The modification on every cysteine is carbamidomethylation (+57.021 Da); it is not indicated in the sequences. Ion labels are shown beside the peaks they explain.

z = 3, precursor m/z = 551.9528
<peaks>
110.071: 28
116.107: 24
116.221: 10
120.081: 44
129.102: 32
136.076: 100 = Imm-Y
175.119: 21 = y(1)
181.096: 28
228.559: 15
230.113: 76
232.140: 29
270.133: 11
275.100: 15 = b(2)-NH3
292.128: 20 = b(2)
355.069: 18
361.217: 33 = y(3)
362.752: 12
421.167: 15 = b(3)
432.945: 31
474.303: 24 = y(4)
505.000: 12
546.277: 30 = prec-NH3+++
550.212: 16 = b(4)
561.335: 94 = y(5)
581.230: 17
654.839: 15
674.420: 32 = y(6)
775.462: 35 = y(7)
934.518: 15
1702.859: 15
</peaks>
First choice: YQEESK(+114.04)TLSLVSR
Conf.: almost certain
PTMs: a diglycine remnant of ubiquitin on K6; Calculated mass: 1652.8370 Da; Intensity explained: 50%; Cleavages seen: 9 of 12; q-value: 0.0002; Protein: Cleavage and polyadenylation specificity factor subunit 1 (CPSF1, Q10570); Taxon: Homo sapiens; Residues the ladder does not order: Y1-Q2, S5-K6, V11-S12

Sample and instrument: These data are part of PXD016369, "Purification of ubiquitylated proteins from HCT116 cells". Sampled organism(s): Homo sapiens. Sample details: strain: HCT116; material: cells; health: colon carcinoma; treatment: untreated; dose: 0 M; time: 0 min; extract: di-Gly peptide enrichment of TUBE-captured ubiquitylated proteins. Proteolysis: trypsin. The spectra were recorded on Q Exactive.